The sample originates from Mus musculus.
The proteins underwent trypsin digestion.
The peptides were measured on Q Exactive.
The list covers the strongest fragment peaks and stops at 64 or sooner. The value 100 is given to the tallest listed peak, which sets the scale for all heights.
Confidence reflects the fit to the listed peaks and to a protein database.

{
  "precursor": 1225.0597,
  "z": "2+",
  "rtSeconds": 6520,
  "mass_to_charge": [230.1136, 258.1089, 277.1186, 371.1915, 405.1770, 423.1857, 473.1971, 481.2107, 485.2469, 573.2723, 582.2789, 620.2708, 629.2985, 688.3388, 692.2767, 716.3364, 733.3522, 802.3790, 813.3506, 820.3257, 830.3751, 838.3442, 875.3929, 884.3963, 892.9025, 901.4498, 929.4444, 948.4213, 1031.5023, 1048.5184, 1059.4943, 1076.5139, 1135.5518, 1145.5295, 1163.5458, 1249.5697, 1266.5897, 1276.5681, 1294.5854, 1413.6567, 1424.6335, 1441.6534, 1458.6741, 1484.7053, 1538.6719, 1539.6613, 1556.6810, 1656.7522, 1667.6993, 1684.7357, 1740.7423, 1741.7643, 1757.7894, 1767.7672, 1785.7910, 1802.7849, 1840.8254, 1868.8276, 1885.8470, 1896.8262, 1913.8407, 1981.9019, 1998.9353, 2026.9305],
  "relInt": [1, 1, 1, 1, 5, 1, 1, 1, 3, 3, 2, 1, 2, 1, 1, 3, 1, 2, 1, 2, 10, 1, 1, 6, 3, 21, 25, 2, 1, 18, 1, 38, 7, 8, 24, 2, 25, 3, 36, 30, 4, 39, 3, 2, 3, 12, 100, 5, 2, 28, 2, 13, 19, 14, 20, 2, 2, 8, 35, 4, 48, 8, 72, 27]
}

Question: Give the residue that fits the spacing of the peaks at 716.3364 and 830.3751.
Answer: Gap 114.0387: asparagine (N), residue mass 114.0429.

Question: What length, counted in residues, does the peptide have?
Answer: 22 residues in total.

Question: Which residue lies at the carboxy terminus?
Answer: Phenylalanine (F)

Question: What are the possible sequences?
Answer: RAGAEGSSNVFSMFDQTQIQEF (0.99)

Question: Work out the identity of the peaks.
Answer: internal QT 230.11, internal QE 258.11, y2-18 277.12, internal IQE 371.19, y3-18 405.18, y3 423.19, internal DQTQ 473.20, b5 485.25, b12-18^2+ 573.27, b12^2+ 582.28, b7 629.30, a8 688.34, b8 716.34, a9 802.38, b9-17 813.35, b9 830.38, b17-18^2+ 884.40, a10 901.45, b10 929.44, b18-18^2+ 948.42, a11 1048.52, b11-17 1059.49, b11 1076.51, a12 1135.55, b12-18 1145.53, b12 1163.55, a13 1266.59, b13-18 1276.57, b13 1294.59, a14 1413.66, b14-17 1424.63, b14 1441.65, b15-18 1538.67, b15-17 1539.66, b15 1556.68, a16 1656.75, b16-17 1667.70, b16 1684.74, a17 1757.79, b17-18 1767.77, b17 1785.79, a18 1885.85, b18-17 1896.83, b18 1913.84, a19 1998.94, b19 2026.93